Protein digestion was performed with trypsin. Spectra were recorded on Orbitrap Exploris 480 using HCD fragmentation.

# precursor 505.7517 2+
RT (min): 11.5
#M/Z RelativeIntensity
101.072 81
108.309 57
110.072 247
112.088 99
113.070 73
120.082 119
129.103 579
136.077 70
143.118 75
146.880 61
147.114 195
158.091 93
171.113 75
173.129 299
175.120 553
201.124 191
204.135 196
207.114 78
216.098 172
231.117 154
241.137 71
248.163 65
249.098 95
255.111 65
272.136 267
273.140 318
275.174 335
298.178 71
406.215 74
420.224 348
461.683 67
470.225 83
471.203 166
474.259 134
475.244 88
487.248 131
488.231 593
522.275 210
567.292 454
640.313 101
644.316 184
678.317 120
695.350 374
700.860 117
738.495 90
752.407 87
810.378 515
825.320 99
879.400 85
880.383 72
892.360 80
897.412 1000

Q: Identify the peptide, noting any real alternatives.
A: {"ISDQFSASR": "99%"}

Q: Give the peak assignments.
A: [(101.072, "imm. Q"), (112.088, "imm. R-17"), (120.082, "imm. F"), (158.091, "y1-17"), (173.129, "a2"), (175.120, "y1"), (201.124, "b2"), (420.224, "y4"), (567.292, "y5"), (678.317, "b6"), (695.350, "y6"), (810.378, "y7"), (879.400, "y8-18"), (880.383, "y8-17"), (897.412, "y8")]

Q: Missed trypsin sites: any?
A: Count: 0.